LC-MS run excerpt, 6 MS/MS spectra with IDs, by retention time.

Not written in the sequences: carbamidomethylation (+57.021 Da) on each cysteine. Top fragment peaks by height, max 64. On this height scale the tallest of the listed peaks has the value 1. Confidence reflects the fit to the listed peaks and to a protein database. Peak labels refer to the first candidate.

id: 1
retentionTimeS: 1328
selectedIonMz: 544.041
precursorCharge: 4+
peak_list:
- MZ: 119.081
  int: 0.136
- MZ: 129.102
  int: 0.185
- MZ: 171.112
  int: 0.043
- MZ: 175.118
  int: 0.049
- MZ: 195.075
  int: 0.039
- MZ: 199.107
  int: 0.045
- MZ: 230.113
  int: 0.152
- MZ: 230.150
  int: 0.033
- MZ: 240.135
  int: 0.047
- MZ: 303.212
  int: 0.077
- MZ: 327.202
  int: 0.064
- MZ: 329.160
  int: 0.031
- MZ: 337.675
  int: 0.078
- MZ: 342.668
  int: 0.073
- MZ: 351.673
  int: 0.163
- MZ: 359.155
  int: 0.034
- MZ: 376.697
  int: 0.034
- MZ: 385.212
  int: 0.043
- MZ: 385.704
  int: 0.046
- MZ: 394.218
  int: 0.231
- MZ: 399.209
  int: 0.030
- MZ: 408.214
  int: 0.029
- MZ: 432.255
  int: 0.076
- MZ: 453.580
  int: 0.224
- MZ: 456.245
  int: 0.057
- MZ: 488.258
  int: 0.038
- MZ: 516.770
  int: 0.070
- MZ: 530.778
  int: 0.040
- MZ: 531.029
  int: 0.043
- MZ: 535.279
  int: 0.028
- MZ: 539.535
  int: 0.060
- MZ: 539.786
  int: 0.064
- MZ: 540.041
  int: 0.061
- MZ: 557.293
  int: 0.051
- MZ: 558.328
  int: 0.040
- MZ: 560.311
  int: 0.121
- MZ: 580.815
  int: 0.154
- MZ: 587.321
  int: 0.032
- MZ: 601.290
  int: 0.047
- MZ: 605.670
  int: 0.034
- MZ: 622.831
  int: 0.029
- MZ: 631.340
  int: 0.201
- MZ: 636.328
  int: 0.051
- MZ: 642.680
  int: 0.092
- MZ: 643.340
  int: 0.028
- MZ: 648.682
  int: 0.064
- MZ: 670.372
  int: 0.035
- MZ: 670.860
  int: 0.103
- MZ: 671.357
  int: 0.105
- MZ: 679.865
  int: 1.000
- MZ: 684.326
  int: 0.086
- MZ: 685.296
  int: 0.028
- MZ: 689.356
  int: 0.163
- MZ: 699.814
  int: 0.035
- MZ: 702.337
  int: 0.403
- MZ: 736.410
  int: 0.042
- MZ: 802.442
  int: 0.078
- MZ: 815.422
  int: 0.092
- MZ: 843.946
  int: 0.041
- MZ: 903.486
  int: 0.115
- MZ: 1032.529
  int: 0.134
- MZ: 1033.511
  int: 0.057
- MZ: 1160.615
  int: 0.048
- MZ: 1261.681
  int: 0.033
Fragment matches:
679.865: y11^2
702.337: b6
453.580: y11^3
631.340: y10^2
689.356: y5
351.673: b6^2
580.815: y9^2
230.113: b2
1032.529: y8
560.311: y4
903.486: y7
671.357: y11-H2O^2 iso1
670.860: y11-H2O^2
815.422: b7
684.326: b6-H2O
802.442: y6
303.212: y2
432.255: y3
342.668: b6-H2O^2
516.770: y8^2
327.202: int PTK
648.682: y16^3
539.786: prec-NH3^4
540.041: prec-NH3^4 iso1
539.535: prec-H2O^4
456.245: int PTKE
557.293: int PTKET
175.118: y1
1160.615: y9
601.290: b5
199.107: int PT
171.112: int PT-CO
736.410: y12^2
843.946: y14^2
670.372: int PTKETI
605.670: y15^3
359.155: b3
1261.681: y10
230.150: int TK
399.209: b7-H2O^2
622.831: y10-NH3^2
408.214: b7^2
Potential peptides: {"TQEKNTLPTKETIEQEKR": "99%"}
Modified residues: none
Molecular formula: C91H157N27O34
Calculated mass: 2172.1386 Da

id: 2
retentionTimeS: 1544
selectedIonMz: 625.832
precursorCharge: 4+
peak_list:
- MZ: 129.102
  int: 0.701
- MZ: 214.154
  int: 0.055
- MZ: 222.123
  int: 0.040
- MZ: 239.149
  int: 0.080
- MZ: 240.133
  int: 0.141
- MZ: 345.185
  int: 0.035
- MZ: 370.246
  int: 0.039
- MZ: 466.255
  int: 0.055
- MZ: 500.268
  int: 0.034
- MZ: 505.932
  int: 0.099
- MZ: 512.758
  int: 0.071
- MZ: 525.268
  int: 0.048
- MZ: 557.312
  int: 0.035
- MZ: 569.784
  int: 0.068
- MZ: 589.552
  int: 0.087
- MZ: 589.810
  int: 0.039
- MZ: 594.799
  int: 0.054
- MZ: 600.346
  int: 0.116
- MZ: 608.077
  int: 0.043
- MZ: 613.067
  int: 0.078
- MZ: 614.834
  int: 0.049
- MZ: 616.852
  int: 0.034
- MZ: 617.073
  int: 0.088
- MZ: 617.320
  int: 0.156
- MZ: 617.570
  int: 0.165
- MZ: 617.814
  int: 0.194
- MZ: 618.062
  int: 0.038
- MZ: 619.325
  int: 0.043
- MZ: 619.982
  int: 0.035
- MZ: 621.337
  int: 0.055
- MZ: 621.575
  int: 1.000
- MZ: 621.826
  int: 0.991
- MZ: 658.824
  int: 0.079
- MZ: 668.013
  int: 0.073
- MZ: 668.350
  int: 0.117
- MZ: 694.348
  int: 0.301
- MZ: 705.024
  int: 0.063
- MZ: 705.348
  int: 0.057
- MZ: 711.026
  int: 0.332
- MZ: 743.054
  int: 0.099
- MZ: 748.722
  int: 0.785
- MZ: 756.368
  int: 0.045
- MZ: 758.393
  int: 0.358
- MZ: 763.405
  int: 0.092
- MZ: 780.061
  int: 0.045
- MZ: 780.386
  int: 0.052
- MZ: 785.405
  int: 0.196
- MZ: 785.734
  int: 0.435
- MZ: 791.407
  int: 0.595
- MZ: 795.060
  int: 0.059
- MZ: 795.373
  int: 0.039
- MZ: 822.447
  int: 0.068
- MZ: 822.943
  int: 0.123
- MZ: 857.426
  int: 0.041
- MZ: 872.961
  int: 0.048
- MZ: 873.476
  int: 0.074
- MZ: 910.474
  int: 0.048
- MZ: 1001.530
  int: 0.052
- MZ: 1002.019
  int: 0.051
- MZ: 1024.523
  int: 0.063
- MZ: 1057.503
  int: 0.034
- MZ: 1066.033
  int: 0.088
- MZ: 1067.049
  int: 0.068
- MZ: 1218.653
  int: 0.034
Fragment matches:
621.575: prec-NH3^4
621.826: prec-NH3^4 iso1
748.722: y18^3
791.407: y19^3
758.393: y12^2
711.026: y17^3
694.348: y11^2
785.405: b13^2
240.133: b2-NH3
822.943: y13^2 iso1
668.350: y16^3 iso1
505.932: y12^3
1066.033: y17^2
239.149: b2-H2O
658.824: y10^2
668.013: y16^3
822.447: y13^2
466.255: y7^2
621.337: prec-H2O^4
594.799: y9^2
1001.530: y16^2
872.961: y14^2
857.426: b7
370.246: b3
345.185: y5^2
557.312: b9^2
Potential peptides: {"KQIEEQTKKAQQELEEQTRR": "99%"}
Modified residues: none
Molecular formula: C103H178N34O38
Calculated mass: 2499.3041 Da

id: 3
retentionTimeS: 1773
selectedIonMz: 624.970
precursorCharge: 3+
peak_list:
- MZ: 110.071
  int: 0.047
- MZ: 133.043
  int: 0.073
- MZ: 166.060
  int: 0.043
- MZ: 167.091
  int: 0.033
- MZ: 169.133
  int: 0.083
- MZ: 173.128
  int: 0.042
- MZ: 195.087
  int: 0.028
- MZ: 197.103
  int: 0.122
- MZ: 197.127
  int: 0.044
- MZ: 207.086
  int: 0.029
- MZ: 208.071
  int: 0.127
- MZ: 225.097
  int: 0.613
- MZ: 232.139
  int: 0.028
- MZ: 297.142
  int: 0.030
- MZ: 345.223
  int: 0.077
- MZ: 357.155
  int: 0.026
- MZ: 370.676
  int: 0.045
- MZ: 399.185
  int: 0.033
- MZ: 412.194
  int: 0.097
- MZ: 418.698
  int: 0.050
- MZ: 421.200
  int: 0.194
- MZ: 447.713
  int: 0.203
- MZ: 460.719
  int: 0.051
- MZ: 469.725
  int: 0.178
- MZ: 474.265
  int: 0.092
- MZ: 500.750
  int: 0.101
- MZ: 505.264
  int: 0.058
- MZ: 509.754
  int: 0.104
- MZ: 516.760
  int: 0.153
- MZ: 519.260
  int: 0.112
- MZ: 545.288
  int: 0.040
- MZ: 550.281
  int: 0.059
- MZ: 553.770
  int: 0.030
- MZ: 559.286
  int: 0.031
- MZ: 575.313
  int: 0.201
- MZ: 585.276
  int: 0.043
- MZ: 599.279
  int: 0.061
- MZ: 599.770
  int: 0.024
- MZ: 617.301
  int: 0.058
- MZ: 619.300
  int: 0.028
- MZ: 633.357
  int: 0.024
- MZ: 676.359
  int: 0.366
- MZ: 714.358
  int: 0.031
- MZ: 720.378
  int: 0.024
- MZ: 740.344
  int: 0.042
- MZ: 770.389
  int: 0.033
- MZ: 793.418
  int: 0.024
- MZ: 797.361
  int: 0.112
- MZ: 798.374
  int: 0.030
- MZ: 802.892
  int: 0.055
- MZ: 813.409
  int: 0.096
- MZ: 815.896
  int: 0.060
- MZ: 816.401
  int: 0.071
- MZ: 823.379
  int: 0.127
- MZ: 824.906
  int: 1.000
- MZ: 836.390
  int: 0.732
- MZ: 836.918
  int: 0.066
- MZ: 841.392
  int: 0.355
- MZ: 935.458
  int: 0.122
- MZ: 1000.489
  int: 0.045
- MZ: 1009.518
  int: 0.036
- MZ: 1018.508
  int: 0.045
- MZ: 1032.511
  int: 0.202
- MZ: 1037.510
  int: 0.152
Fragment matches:
824.906: y14^2
836.390: y7
225.097: b2
676.359: y6
841.392: b7
1032.511: y9
575.313: y5
421.200: b7^2
469.725: b8^2
516.760: y9^2
1037.510: b9
823.379: b7-H2O
197.103: a2
935.458: y8
519.260: b9^2
412.194: b7-H2O^2
474.265: y4
169.133: int PV-CO
345.223: y3
133.043: imm(C(cam))
816.401: y14-NH3^2
599.279: b10^2
815.896: y14-H2O^2
617.301: int PRDFT
460.719: b8-H2O^2
418.698: y7^2
110.071: imm(H)
370.676: b6^2
197.127: int PV
740.344: b6
1009.518: a9
714.358: int PRDFTP
297.142: b5^2
207.086: b2-H2O
232.139: y2
619.300: prec-NH3^3
357.155: int PVC
Potential peptides: {"SHPRDFTPVCTTELGR": "99%"}
Modified residues: only the fixed ones
Molecular formula: C79H125N25O26S
Calculated mass: 1871.8948 Da

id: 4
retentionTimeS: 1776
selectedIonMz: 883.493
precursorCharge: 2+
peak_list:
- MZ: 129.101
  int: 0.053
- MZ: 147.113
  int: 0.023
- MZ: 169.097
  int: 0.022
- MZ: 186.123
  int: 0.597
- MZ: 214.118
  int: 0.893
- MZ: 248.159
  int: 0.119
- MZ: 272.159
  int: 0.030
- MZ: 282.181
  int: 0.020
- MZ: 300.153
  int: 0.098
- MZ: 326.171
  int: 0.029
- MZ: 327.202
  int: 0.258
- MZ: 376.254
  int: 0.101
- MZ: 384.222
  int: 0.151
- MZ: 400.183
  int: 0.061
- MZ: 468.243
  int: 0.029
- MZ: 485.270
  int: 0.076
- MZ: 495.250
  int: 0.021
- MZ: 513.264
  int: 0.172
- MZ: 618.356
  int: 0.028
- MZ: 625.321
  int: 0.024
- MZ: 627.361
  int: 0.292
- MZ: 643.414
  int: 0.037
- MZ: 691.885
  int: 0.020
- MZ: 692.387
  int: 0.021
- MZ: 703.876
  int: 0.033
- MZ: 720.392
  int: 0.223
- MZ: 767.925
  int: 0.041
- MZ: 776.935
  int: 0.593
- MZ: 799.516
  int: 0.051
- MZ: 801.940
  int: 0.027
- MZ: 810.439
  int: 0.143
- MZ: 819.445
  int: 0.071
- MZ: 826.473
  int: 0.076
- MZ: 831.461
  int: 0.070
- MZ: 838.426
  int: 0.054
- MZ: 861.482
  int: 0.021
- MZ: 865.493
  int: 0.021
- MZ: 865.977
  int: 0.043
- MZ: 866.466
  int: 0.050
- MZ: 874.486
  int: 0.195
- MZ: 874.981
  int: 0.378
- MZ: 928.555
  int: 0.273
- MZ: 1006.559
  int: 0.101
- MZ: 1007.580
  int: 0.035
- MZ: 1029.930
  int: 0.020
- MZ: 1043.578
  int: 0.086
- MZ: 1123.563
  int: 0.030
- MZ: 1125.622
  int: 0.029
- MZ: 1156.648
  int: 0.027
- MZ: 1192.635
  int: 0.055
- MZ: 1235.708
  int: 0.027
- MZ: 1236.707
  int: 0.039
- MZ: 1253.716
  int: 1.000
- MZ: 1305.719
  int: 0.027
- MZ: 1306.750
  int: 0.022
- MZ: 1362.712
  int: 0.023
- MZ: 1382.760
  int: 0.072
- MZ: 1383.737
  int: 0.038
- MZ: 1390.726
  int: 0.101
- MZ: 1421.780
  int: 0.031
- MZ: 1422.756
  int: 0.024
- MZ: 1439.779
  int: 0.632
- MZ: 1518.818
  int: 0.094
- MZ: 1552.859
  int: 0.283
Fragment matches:
1253.716: y11
214.118: b2
1439.779: y13
186.123: a2
776.935: y14^2
874.981: prec-NH3^2
627.361: y11^2
1552.859: y14
928.555: y8
327.202: b3
720.392: y13^2
874.486: prec-H2O^2
513.264: b5
384.222: b4
810.439: b15^2
248.159: y2
1390.726: b13
376.254: y3
300.153: int IGE
1518.818: b14
1043.578: y9
826.473: y15^2
485.270: a5
1382.760: y12
838.426: b8
129.101: y1-H2O
799.516: y7
767.925: y14-H2O^2
1236.707: y11-H2O iso1
643.414: y6
1421.780: y13-H2O
1123.563: b10
326.171: int PID
618.356: y11-H2O^2
1235.708: y11-H2O
1422.756: y13-NH3
147.113: y1
495.250: b5-H2O
692.387: y12^2 iso1
691.885: y12^2
Potential peptides: {"NVIGEPIDERGPIKTK": "99%"}
Modified residues: none
Molecular formula: C77H132N22O25
Calculated mass: 1764.9734 Da

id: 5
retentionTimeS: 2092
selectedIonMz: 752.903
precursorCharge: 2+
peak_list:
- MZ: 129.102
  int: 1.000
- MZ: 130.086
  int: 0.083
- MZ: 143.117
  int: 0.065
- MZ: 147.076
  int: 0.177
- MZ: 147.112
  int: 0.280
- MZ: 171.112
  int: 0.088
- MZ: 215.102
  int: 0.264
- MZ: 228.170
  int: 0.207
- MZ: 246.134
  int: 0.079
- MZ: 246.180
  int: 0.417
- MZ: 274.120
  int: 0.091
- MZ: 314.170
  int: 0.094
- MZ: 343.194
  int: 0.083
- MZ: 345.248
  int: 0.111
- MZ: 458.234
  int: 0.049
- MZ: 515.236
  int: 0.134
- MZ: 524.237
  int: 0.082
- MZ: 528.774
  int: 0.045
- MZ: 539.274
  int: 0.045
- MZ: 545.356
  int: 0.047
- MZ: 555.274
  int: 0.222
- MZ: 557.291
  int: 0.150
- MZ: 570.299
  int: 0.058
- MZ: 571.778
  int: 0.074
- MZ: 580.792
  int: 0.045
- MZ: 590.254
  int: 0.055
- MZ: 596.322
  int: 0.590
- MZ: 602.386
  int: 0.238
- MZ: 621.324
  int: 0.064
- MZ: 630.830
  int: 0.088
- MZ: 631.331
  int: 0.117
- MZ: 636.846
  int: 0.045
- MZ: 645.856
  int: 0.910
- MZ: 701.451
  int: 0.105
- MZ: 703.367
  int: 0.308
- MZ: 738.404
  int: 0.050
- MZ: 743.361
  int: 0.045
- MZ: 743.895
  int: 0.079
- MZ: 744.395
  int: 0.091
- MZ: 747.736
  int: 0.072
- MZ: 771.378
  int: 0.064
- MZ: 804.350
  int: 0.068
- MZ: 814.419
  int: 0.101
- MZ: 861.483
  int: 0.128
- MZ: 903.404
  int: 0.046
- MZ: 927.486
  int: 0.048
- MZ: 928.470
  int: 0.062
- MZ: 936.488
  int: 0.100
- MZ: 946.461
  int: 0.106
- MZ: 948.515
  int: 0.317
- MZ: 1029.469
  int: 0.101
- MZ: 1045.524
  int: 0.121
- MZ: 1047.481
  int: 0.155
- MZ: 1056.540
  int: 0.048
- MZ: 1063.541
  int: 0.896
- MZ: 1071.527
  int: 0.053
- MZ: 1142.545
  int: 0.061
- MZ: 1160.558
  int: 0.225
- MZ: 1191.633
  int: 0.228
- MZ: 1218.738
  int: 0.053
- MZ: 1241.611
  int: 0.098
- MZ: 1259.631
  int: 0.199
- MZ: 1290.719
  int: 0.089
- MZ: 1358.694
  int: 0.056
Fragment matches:
129.102: y1-H2O
645.856: y12^2
1063.541: y10
596.322: y11^2
246.180: y2
948.515: y9
703.367: y13^2
147.112: y1
215.102: b2
602.386: y6
1191.633: y11
1160.558: b11
228.170: y2-H2O
1259.631: b12
1047.481: b10
557.291: b5
515.236: b10-H2O^2
861.483: y8
1045.524: y10-H2O
345.248: y3
701.451: y7
1029.469: b10-H2O
1241.611: b12-H2O
314.170: b3
744.395: prec-NH3^2
343.194: int DVK
130.086: y1-NH3
524.237: b10^2
743.895: prec-H2O^2
571.778: b11-H2O^2
804.350: b7
1142.545: b11-H2O
1358.694: b13
636.846: y12-H2O^2
539.274: b5-H2O
Potential peptides: {"VDVKDSCVGSLVVK": "99%"}
Modified residues: only the fixed ones
Molecular formula: C64H113N17O22S
Calculated mass: 1503.7967 Da

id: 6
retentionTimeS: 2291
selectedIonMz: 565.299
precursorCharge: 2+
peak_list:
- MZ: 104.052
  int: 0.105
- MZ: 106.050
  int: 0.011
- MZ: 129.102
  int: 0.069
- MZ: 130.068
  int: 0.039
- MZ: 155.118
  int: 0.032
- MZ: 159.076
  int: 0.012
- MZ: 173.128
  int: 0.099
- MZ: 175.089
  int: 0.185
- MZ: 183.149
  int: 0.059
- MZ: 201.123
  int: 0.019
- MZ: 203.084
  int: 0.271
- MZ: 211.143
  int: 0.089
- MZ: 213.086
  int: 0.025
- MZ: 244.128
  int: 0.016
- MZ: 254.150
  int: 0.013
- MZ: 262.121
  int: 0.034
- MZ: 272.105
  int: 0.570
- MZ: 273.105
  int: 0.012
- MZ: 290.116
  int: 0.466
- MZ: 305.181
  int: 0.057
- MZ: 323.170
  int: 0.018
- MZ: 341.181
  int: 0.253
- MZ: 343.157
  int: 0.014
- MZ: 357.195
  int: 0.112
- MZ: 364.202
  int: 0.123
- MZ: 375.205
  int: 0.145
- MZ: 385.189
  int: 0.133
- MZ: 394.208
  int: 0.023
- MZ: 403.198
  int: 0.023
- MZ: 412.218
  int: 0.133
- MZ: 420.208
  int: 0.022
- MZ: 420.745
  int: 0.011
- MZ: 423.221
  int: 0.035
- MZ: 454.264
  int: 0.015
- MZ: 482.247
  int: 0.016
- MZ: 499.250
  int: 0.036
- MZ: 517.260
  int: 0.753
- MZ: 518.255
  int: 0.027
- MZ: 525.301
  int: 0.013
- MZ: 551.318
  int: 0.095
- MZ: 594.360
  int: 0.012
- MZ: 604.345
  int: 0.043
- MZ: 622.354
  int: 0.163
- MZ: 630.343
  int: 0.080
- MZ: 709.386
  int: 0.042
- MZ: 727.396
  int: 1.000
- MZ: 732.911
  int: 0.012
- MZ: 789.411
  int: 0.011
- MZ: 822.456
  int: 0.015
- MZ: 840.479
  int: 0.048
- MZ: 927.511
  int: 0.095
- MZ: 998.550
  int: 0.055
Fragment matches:
727.396: y7
517.260: y5
272.105: b3-H2O
290.116: b3
203.084: b2
341.181: int PDK
175.089: a2
622.354: int PLPDKA
375.205: a4
385.189: b4-H2O
412.218: int PDKA
364.202: y7^2
104.052: imm(M)
173.128: int SI-CO
551.318: int PLPDK
927.511: y9
211.143: int IP
630.343: y6
183.149: int IP-CO
305.181: y3
998.550: y10
840.479: y8
709.386: y7-H2O
499.250: y5-H2O
423.221: int PLPD
262.121: a3
213.086: int PD
403.198: b4
420.208: y4
201.123: int SI
244.128: int DK
454.264: int LPDK
159.076: y2-H2O
106.050: y1
420.745: y8^2
Potential peptides: {"MASIPLPDKAS": "99%"}
Modified residues: none
Molecular formula: C49H84N12O16S
Calculated mass: 1128.5849 Da

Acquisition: The origin of the sample is Homo sapiens. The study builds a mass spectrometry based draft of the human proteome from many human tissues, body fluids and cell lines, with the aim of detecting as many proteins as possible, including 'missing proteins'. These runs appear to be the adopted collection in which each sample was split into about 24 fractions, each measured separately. The technique used to fragment the peptides was HCD.